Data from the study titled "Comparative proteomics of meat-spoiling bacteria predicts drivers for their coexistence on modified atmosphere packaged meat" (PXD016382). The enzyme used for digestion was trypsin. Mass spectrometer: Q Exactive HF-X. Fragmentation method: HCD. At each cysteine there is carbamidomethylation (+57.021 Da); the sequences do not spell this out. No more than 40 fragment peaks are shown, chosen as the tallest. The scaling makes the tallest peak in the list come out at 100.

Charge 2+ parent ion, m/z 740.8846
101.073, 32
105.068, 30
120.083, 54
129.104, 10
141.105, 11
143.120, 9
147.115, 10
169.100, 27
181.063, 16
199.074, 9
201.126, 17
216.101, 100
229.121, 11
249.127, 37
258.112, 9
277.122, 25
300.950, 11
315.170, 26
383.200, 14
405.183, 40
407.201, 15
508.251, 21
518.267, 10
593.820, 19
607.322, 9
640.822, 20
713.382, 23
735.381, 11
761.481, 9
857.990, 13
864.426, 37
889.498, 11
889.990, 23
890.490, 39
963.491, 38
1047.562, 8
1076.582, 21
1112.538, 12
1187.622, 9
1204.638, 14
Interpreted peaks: imm. Q at 101.073, imm. F at 120.083, y1-H2O at 129.104, y1 at 147.115, int VT at 201.126, int VE at 229.121, a2 at 249.127, int EQ at 258.112, b2 at 277.122, b3 at 405.183, y3 at 407.201, y4 at 508.251, b4 at 518.267, y10-H2O 2+ at 593.820, y5 at 607.322, y6 at 735.381, y7 at 864.426, y8 at 963.491, y9 at 1076.582, y10-NH3 at 1187.622, y10 at 1204.638
Match: FEQLVEQVTMEK
Probability: 99%
Modifications: none; Elemental formula: C65H105N15O22S; Error: +18.0 ppm; Cleavages seen: 9 of 11; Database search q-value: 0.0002; Precursor neutral mass: 1479.755 Da